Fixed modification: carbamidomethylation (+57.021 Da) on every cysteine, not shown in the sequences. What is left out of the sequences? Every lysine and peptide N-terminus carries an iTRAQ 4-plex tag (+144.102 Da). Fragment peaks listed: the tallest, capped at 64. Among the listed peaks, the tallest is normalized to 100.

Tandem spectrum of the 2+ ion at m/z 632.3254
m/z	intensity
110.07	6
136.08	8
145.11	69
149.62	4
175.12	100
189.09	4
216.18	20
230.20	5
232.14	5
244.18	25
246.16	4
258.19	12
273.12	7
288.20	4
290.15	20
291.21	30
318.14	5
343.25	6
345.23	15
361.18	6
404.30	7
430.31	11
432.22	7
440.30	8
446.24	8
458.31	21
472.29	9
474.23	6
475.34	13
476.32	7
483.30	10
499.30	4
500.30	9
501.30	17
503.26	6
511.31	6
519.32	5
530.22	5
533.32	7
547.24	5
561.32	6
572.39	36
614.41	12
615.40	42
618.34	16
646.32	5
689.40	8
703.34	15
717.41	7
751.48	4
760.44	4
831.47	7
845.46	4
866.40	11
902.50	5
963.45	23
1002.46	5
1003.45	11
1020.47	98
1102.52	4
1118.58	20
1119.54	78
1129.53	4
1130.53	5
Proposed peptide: VGPYGVQEDR
Est. probability: 99%
Molecular formula: C52[13C]3H86N15[15N]O18
Monoisotopic mass: 1262.6377 Da
Precursor mass error: -1.1 ppm
Cleavages seen: 9 of 9
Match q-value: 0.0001
Taxon: Mus musculus
Neutral mass: 1262.636 Da
Ion assignments:
175.12,y1
290.15,y2
547.24,y4
646.32,y5
703.34,y6
866.40,y7
963.45,y8
1020.47,y9
244.18,b1
561.32,b4
618.34,b5
717.41,b6
845.46,b7
273.12,y2-NH3
530.22,y4-NH3
1002.46,y9-H2O
1003.45,y9-NH3
216.18,a1
533.32,a4
318.14,internal GPY
136.08,imm(Y)
145.11,tag ion

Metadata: The sample derives from Mus musculus. Sample conditions: material: sperm; itraq mix: Cmtm4 knockout and wild type. The sample was digested using trypsin. Tandem mass spectra were obtained on Q Exactive.